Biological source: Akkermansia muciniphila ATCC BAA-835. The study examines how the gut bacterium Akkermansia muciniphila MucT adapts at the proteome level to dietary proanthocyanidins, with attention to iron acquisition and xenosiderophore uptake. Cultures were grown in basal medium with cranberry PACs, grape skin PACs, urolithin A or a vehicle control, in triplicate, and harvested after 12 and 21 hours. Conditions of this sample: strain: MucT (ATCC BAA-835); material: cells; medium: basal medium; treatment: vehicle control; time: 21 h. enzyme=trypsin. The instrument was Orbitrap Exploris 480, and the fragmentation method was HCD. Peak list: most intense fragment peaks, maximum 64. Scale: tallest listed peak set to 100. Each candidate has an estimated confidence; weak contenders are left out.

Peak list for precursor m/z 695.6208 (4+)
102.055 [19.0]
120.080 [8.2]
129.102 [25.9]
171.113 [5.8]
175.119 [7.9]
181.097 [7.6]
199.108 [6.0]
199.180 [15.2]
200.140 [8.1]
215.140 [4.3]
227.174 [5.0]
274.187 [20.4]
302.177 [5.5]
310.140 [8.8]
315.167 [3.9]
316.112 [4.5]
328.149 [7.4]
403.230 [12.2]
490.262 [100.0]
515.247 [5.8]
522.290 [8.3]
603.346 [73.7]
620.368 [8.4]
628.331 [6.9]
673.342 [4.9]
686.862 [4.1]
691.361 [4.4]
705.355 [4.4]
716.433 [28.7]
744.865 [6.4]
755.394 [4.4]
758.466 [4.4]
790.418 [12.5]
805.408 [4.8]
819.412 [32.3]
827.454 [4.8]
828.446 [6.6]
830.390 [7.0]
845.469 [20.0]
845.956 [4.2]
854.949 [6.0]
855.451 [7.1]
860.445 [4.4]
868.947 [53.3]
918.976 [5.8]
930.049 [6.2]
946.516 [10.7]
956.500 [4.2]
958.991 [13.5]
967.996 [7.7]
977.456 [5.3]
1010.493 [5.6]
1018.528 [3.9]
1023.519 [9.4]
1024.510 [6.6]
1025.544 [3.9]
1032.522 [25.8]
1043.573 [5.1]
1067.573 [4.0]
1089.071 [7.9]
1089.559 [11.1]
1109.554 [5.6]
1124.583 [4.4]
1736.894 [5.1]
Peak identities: 175.119 is y1 +R, 274.187 is y2 +V, 403.230 is y3 +E, 490.262 is y4 +S, 603.346 is y5 +I, 302.177 is y5(2+), 716.433 is y6 +L, 845.469 is y7 +E, 946.516 is y8 +T, 1043.573 is y9 +P, 522.290 is y9(2+), 200.140 is b2 +AK, 315.167 is b3 +D, 515.247 is b5 +AE, 628.331 is b6 +L, 830.390 is b8 +SD, 977.456 is b9 +F, 705.355 is b12(2+) +IYR, 819.412 is b14(2+) +VE, 1736.894 is b15 +V, 868.947 is b15(2+), 967.996 is b17(2+) +PT, 1032.522 is b18(2+) +E, 828.446 is y7-NH3, 1067.573 is y18-H2O(2+), 958.991 is b17-H2O(2+), 1023.519 is b18-H2O(2+), 691.361 is prec-NH3(4+), 171.113 is int PT-CO, 181.097 is int PT-H2O, 199.108 is int PT, 199.180 is int LI-CO, 227.174 is int LI, 310.140 is int PTE-H2O, 316.112 is int DAE, 328.149 is int PTE, 102.055 is imm E, 120.080 is imm F
Top hit: AKDAELSDFIYRVEVPTELISEVR (99%)
Modifications: none
Intensity explained: 77%
Protein match: Transcription termination/antitermination protein NusG (nusG, B2UQY7)
Residues: 32-55
Species: Akkermansia muciniphila
Precursor neutral mass: 2778.454 Da
Order not fixed by the main ion series: A1-K2, A4-E5, S7-D8, I10-R12, V13-E14